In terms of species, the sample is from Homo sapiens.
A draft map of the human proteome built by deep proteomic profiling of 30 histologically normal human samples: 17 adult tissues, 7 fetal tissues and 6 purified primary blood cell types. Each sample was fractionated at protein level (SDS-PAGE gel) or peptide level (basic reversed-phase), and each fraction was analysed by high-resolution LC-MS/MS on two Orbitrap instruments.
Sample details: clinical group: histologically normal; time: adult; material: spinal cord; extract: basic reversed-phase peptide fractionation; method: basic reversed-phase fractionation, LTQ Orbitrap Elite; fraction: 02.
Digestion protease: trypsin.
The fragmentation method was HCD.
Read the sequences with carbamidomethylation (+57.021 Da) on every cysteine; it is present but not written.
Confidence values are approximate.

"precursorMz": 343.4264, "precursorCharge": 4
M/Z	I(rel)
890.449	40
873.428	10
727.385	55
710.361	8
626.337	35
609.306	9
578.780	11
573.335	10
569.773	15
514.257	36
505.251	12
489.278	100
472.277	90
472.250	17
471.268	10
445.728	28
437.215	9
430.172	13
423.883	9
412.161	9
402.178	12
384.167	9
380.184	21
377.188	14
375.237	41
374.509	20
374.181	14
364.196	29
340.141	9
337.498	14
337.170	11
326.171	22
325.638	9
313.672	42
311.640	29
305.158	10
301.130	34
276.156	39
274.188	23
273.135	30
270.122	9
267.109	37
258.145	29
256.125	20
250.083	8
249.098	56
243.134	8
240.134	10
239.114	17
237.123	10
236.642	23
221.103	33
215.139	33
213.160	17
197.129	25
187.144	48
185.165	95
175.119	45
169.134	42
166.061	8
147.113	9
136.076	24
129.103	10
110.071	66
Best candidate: TLEHYTHNTVR 99%
Formula: C59H91N19O19
Matched intensity: 65%
Source protein: Serine/threonine-protein phosphatase 2B catalytic subunit gamma isoform (PPP3CC, P48454)
Location: 240-250
Residues the ladder does not order: none
Ion assignments: y1 175.119, y2 274.188, y3 375.237, y4 489.278, y5 626.337, y5 2+ 313.672, y6 727.385, y6 2+ 364.196, y6 3+ 243.134, y7 890.449, y7 2+ 445.728, y8 2+ 514.257, y9 2+ 578.780, y10 3+ 423.883, b2 215.139, y4-H2O 471.268, y4-NH3 472.250, y5-NH3 609.306, y5-NH3 2+ 305.158, y6-NH3 710.361, y7-NH3 873.428, y7-NH3 2+ 437.215, y8-H2O 2+ 505.251, y9-H2O 2+ 569.773, b2-H2O 197.129, b3-H2O 326.171, a2 187.144, int. TH-H2O 221.103, int. TH 239.114, int. EH-H2O 249.098, int. EH 267.109, int. HY-CO 273.135, int. HY 301.130, int. HYT-H2O 384.167, int. HYT 402.178, int. EHY-H2O 412.161, int. EHY 430.172, imm H 110.071, imm Y 136.076